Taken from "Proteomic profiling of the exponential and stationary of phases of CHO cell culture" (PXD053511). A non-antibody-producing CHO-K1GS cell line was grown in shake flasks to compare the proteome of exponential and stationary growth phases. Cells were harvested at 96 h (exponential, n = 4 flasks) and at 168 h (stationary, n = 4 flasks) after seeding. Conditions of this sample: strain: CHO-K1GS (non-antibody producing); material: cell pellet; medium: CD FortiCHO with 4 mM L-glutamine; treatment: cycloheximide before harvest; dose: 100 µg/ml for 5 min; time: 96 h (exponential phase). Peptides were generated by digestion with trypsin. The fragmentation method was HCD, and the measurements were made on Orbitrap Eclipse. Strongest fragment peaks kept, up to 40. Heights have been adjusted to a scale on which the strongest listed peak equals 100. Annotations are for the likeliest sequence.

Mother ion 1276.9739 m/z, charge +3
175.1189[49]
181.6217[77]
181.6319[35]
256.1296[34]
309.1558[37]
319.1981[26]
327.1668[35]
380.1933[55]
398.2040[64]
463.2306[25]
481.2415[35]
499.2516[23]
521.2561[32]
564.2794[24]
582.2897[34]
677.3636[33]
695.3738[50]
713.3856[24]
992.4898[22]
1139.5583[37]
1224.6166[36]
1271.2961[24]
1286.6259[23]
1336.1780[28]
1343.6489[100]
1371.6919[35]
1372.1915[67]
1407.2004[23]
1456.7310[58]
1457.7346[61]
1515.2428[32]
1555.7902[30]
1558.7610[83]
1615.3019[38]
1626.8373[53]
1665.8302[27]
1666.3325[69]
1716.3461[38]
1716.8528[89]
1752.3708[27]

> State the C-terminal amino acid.
Lysine (K).

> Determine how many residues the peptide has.
Peptide length = 38 residues.

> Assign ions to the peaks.
319.1981 (y3 +TAK), 521.2561 (y5 +SD), 992.4898 (y9), 1139.5583 (y10 +F), 1286.6259 (y11 +F), 1343.6489 (y12 +G), 1456.7310 (y13 +I), 1555.7902 (y14 +V), 1626.8373 (y15 +A), 1336.1780 (y25++), 1371.6919 (y26++ +A), 1407.2004 (y27++ +A), 1457.7346 (y28++ +T), 1515.2428 (y29++ +D), 1558.7610 (y30++ +S), 1615.3019 (y31++ +L), 1665.8302 (y32++ +T), 1716.3461 (y33++ +T), 256.1296 (b3 +TGP), 327.1668 (b4 +A), 398.2040 (b5 +A), 499.2516 (b6 +T), 713.3856 (b8 +TL), 309.1558 (b4-H2O), 380.1933 (b5-H2O), 481.2415 (b6-H2O), 582.2897 (b7-H2O), 695.3738 (b8-H2O), 1271.2961 (prec-NH3+++), 1372.1915 (y26++ 13C), 1666.3325 (y32++ 13C), 1716.8528 (y33++ 13C)

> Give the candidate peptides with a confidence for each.
TGPAATTLSDTAAAETLIDSSEVAVIGFFKDVESDTAK (0.99)

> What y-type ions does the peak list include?
y3, y5, y9, y10, y11, y12, y13, y14, y15, y25, y26, y27, y28, y29, y30, y31, y32 and y33.